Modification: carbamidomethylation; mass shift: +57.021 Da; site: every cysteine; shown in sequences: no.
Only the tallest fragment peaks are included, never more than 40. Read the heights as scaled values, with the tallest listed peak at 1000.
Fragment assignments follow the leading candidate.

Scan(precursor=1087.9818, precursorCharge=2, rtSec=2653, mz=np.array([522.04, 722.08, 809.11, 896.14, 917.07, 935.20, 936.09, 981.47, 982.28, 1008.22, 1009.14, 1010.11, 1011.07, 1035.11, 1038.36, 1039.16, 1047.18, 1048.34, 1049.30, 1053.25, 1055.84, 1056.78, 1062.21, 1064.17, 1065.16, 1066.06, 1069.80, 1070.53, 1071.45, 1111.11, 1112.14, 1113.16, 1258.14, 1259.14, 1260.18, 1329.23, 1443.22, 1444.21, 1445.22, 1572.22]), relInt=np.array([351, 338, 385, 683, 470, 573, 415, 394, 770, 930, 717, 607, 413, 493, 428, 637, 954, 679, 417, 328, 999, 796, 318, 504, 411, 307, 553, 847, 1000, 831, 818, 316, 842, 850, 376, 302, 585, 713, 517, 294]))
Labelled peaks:
  522.04 y4+
  722.08 y6+
  809.11 y7+
  896.14 y8+
  1111.11 y10+
  1258.14 y11+
  1329.23 y12+
  1443.22 y14+
  1572.22 y15+
  1038.36 y19++
  917.07 b9+
  1064.17 b10+
  1065.16 b10+ M+1
Best match: VLNM[+15.9949]EEGGAFTNSSAEDM[+15.9949]LK
P(correct): 99%
Mods: oxidation on M4 and oxidation on M18; Precursor error: -0.8 ppm; Share of listed intensity explained: 28%; Bonds covered: 10 of 19; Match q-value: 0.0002; Precursor neutral mass: 2173.949 Da

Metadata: Digestion: trypsin. Fragmentation method: CID. Fragment tolerance: 0.5 m/z.